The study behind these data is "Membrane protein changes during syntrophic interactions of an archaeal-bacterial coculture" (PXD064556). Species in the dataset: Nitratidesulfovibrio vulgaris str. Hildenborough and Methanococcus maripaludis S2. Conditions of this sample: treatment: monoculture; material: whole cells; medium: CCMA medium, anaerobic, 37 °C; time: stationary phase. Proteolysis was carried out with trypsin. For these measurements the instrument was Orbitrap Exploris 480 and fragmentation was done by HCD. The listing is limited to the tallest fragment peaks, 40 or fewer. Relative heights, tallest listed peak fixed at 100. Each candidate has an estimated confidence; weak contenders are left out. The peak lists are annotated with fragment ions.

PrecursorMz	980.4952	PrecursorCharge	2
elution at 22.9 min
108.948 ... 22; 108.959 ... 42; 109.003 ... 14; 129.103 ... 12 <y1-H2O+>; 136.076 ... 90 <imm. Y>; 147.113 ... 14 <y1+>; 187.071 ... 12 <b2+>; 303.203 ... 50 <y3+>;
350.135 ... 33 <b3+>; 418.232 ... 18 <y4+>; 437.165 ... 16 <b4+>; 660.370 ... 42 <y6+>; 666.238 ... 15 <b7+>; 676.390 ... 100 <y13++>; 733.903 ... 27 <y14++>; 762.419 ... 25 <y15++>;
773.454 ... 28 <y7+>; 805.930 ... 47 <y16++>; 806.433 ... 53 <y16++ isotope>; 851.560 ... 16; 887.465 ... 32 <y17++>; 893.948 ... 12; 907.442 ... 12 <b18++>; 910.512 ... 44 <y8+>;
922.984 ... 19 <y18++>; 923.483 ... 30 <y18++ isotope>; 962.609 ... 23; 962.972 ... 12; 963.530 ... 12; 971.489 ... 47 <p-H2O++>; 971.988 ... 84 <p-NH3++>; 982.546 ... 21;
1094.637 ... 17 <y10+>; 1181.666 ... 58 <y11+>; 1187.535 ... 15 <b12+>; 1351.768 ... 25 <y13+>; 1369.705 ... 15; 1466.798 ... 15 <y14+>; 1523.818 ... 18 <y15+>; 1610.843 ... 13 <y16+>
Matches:
* DAYSGN[Deamidated]GISLAHINKDGVK (0.99)
Modified residues: deamidation on N6
Precursor mass error: +3.1 ppm
Explained intensity: 84%
Bonds covered: 15 of 18
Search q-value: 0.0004
Source protein: Proteasome subunit beta (psmB, Q6LZD4)
Residues: 183-201
Stretches of unproven order: L10-A11, N14-K15, G17-V18